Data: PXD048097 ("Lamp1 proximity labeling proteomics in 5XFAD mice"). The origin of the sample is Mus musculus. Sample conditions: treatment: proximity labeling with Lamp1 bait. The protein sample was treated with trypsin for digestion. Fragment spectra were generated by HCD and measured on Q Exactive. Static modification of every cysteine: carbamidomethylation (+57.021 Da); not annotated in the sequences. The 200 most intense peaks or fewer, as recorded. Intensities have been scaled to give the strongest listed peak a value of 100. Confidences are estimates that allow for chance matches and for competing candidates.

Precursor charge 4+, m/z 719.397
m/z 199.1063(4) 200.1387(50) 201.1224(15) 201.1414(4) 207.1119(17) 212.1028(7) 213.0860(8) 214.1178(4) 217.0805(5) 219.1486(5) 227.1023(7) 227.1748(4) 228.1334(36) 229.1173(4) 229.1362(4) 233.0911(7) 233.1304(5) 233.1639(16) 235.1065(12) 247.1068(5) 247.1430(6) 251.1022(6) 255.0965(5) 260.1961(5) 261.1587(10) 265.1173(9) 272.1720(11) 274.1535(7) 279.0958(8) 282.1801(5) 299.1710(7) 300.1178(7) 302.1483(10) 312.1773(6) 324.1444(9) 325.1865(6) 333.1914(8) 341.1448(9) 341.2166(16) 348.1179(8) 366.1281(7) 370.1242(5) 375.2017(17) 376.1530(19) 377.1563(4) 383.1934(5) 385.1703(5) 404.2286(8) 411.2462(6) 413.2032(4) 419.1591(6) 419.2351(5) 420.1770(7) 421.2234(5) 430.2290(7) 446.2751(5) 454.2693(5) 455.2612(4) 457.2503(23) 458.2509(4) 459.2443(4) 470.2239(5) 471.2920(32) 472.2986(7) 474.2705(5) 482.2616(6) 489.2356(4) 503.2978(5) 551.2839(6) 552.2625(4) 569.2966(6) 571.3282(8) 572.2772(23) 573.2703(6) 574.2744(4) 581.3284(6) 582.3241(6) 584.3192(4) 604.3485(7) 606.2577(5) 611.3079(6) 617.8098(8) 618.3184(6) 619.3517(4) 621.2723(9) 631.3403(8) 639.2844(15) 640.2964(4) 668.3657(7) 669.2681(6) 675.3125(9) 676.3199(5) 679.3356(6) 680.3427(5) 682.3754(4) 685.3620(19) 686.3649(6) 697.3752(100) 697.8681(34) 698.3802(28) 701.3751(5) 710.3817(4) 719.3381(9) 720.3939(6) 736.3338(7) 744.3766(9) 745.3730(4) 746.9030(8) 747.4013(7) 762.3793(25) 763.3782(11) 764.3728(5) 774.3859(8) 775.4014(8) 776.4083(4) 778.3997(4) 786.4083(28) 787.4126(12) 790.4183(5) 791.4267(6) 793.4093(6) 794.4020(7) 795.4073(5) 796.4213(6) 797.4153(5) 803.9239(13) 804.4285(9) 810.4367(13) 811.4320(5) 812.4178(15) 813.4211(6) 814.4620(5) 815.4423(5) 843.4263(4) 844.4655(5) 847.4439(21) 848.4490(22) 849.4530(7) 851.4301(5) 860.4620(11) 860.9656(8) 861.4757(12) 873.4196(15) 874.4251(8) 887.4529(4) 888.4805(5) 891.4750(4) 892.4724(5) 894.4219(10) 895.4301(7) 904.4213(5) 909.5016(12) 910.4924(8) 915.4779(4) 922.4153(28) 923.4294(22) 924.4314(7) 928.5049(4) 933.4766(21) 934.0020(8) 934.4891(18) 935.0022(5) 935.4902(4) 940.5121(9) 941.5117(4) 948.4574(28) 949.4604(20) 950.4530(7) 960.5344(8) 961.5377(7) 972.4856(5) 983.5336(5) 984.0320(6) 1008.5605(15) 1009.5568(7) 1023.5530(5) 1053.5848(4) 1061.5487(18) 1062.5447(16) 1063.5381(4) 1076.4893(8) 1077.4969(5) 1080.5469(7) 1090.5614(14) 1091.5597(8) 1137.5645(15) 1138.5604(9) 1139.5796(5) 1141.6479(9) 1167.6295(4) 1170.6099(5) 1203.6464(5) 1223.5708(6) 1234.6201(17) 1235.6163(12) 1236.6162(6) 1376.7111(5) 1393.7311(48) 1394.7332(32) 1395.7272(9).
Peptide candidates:
1. NLISPDLGVVFLNVPENLKDPEPNIK	high
Modifications: none | Theoretical neutral mass: 2873.5539 Da | Intensity explained: 34% | Bond coverage: 16 of 25 | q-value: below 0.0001 | Protein match: Microtubule-associated protein 1B (Map1b, P14873) | Location: 348-373 | Organism: Mus musculus | Observed mass: 2873.559 Da | Order not shown by the fragments: N1-L2, S4-G8, P15-E16, P21-E22, P23-N24, I25-K26
Peaks accounted for:
a2 200.1387
a2 isotope 201.1414
b2 228.1334
b2 isotope 229.1362
y2 260.1961
int. SPD 300.1178
int. PNI 325.1865
int. PEN 341.1448
b3 341.2166
int. FLN 375.2017
int. PDLG 383.1934
int. ISPD 413.2032
y4-NH3 454.2693
int. KDPE 470.2239
y4 471.2920
y4 isotope 472.2986
int. VFLN 474.2705
int. PDLGV 482.2616
int. PEPNI 551.2839
int. PDLGVV 581.3284
y5-H2O 582.3241
y10++ 584.3192
y6 697.3752
y6 isotope 698.3802
y13++ 746.9030
y13++ isotope 747.4013
b8-NH3 793.4093
y7-H2O 794.4020
y7-H2O isotope 795.4073
y14++ 803.9239
y14++ isotope 804.4285
b8 810.4367
y7 812.4178
y7 isotope 813.4211
y15++ 860.4620
y15++ isotope 860.9656
b9-NH3 892.4724
b9 909.5016
y16++ 934.0020
y8 940.5121
y8 isotope 941.5117
y17++ 983.5336
y17++ isotope 984.0320
b10 1008.5605
b10 isotope 1009.5568
b19-NH3++ 1023.5530
y9 1053.5848
y10 1167.6295
y12-NH3 1376.7111
y12 1393.7311
y12 isotope 1394.7332
y12 2nd isotope 1395.7272
Apparently also in the isolation window: YDSAPATDGSGTALGWTVAWK (3+), giving b2 279.0958, y2 333.1914, b3 366.1281, y3 404.2286, y4 503.2978, y5 604.3485, y6 790.4183, y7 847.4439, y8 960.5344